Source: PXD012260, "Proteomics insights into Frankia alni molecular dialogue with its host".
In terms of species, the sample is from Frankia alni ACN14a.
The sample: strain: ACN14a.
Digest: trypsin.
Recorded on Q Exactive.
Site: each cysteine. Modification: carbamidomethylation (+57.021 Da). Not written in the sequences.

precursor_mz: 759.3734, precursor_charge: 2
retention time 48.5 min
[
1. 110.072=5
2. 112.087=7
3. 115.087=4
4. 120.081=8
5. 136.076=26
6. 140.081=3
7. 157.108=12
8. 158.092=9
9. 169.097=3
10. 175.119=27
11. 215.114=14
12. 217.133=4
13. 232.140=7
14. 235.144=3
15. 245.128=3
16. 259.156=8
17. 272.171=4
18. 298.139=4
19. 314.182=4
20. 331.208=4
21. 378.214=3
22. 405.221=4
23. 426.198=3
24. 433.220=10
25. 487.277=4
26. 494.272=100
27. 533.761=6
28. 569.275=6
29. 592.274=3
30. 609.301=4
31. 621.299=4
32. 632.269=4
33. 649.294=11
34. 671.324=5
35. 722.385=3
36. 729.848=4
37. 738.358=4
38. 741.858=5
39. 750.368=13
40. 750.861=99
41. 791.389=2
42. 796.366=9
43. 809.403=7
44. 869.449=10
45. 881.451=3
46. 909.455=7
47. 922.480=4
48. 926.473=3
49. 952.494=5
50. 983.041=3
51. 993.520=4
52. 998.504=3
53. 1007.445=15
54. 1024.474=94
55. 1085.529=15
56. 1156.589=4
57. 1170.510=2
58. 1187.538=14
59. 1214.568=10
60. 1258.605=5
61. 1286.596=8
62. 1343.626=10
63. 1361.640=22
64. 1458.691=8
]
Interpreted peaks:
imm. R-NH3	112.087
imm. F	120.081
imm. Y	136.076
y1-H2O	157.108
y1-NH3	158.092
y1	175.119
y2-NH3	215.114
y2	232.140
y3-NH3	314.182
y3	331.208
a3	405.221
b3	433.220
y4	494.272
y5-NH3	592.274
y5	609.301
a5	621.299
b5-NH3	632.269
b5	649.294
y6	722.385
prec-H2O^2+	750.368
prec-NH3^2+	750.861
b6	796.366
y7	869.449
a7	881.451
b7	909.455
y8	998.504
b8-NH3	1007.445
b8	1024.474
y9	1085.529
b9-NH3	1170.510
b9	1187.538
y10	1214.568
a10	1258.605
b10	1286.596
b11	1343.626
y11	1361.640
Proposed peptide: RFESEFLDYVGR [firm]
Chemical formula: C69H100N18O21
Monoisotopic mass: 1516.7310 Da
Precursor error: +0.8 ppm
Protein: ATP synthase subunit alpha (atpA, Q0RDB2)
Measured neutral mass: 1516.732 Da
Residues the ladder does not order: none